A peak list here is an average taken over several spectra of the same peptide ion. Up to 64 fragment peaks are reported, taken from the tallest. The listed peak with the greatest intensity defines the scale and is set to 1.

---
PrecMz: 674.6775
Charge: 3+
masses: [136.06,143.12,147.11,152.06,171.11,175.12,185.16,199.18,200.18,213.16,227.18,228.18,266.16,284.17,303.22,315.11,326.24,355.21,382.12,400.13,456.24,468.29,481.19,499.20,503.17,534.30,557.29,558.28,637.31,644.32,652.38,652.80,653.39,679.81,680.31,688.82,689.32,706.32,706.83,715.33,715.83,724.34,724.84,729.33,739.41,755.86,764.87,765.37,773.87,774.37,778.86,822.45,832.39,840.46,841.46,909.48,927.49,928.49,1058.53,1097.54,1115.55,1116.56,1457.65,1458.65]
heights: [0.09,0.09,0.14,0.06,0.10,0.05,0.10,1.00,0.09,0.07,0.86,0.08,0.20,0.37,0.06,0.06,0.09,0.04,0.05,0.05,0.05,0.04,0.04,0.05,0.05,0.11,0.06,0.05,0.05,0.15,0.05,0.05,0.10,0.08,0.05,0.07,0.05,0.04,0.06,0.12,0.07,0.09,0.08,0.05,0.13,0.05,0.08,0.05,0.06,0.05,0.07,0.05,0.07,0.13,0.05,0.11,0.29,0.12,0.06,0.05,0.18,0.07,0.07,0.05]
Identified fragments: 147.11 = y1 | 284.17 = y2 | 468.29 = y4 | 326.24 = y9^3 | 266.16 = y2-18 | 724.34 = b7-18 | 652.80 = b13-18^2
Best match: KILVAC[Carbamidomethyl]GTGM[Oxidation]STSTMIAHK
Confidence: low
Runners-up: KILVAC[Carbamidomethyl]GTGMSTSTM[Oxidation]IAHK (very low)
The peaks do not settle the modification site.

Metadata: Sample from Escherichia coli. Fragmentation mode: HCD. Low-resolution MS/MS; allow 0.5 m/z on fragment masses.